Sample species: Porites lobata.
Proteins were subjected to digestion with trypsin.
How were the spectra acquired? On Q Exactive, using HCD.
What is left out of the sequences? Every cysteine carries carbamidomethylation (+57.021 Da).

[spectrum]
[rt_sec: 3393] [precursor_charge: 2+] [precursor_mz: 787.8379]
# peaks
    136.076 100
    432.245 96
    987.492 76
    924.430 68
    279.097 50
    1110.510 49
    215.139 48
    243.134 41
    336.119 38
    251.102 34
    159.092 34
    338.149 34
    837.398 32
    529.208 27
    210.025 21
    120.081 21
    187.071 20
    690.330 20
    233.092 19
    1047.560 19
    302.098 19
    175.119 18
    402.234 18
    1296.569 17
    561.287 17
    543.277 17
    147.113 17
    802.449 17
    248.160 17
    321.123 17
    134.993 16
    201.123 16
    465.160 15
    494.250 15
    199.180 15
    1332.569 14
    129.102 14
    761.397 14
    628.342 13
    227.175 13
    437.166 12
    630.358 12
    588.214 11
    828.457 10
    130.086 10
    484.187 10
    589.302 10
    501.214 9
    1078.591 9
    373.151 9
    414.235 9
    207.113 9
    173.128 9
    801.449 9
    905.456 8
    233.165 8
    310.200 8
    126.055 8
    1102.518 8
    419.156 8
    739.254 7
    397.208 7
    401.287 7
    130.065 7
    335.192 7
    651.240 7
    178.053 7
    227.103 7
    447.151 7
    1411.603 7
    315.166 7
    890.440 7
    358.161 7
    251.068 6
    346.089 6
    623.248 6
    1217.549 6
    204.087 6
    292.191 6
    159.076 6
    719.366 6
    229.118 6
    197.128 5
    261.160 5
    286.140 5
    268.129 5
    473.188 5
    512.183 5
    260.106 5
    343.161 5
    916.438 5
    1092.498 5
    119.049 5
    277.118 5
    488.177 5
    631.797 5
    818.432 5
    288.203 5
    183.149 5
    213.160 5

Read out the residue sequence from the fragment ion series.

With a charge of 2+, the precursor at m/z 787.8379 amounts to 1573.661 Da as a neutral molecule.

y-ion series, C-terminus onward, starting at 19.018 (water plus a proton):
y1 147.113: +128.095 = K
y2 248.160: +101.047 = T
y3 335.192: +87.032 = S
y4 432.245: +97.053 = P
y5 561.287: +129.042 = E
y6 690.330: +129.043 = E
y7 837.398: +147.068 = F
y8 924.430: +87.032 = S
y9 1110.510: +186.080 = W
y11 1296.569: +186.059 = a gap (could be A + D, or E + G, in either order)
y12 1411.603: +115.034 = D
Step from the last y ion to MH+: 163.07 = Y

Take a proton (1.007) as the start and read the b series from the N-terminus:
b2 279.097: +278.090 = a gap (could be D + Y, or F + M, or M + M(+15.99), in either order)
b3 336.119: +57.022 = G
b4 465.160: +129.041 = E
b5 651.240: +186.080 = W

With a calculated mass of 1573.657 Da, YDGEWSFEEPSTK is the matched peptide.

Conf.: 99%
Identified fragments: 120.081 [immonium F] | 129.102 [y1-H2O+] | 130.086 [y1-NH3+] | 136.076 [immonium Y] | 147.113 [y1+] | 159.076 [internal GE-CO] | 159.092 [immonium W] | 187.071 [internal GE] | 227.103 [internal EP] | 248.160 [y2+] | 251.102 [a2+] | 268.129 [internal PST-H2O] | 277.118 [internal FE] | 279.097 [b2+] | 286.140 [internal PST] | 302.098 [internal DGE] | 335.192 [y3+] | 336.119 [b3+] | 373.151 [internal GEW] | 414.235 [y4-H2O+] | 432.245 [y4+] | 437.166 [a4+] | 447.151 [b4-H2O+] | 465.160 [b4+] | 488.177 [internal DGEW] | 543.277 [y5-H2O+] | 561.287 [y5+] | 623.248 [a5+] | 651.240 [b5+] | 690.330 [y6+] | 837.398 [y7+] | 924.430 [y8+] | 1092.498 [y9-H2O+] | 1110.510 [y9+] | 1296.569 [y11+] | 1411.603 [y12+]